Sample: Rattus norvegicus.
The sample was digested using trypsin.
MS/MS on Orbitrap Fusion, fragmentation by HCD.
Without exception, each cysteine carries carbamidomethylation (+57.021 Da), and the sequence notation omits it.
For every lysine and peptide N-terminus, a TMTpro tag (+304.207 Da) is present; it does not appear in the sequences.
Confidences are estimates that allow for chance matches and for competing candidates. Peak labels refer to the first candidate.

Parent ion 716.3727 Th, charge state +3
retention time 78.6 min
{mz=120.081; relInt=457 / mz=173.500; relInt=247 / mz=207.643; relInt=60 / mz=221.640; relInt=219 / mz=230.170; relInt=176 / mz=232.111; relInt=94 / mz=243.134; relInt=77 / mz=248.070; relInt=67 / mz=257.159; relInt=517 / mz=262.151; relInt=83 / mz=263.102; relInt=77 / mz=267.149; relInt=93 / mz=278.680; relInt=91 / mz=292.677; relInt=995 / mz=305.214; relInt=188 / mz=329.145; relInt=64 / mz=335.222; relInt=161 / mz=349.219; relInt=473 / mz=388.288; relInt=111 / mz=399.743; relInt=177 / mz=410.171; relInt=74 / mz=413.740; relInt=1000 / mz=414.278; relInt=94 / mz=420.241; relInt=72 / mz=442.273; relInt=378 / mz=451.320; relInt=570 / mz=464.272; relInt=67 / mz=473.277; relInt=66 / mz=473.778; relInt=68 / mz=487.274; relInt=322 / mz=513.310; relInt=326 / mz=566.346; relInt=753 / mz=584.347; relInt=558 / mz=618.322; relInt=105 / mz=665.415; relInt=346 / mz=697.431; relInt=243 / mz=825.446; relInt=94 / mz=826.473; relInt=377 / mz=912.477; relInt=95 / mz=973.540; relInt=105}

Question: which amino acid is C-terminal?
K, lysine.

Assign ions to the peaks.
y1: 451.320
y2: 566.346
y3: 665.415
y4: 825.446
y5: 912.477
b1: 442.273
b1++: 221.640
b2: 513.310
b2++: 257.159
b3: 584.347
b3++: 292.677
b4: 697.431
b4++: 349.219
b5: 826.473
b5++: 413.740
b6: 973.540
b6++: 487.274
b8++: 618.322
a1: 414.278
internal LE: 243.134
internal SC: 248.070
internal FD: 263.102
internal FFD: 410.171
imm. F: 120.081
intact tag: 305.214

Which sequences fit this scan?
HAALEFFDSCVDK (0.99)

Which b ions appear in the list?
b1, b2, b3, b4, b5, b6 and b8.

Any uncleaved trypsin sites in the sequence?
None.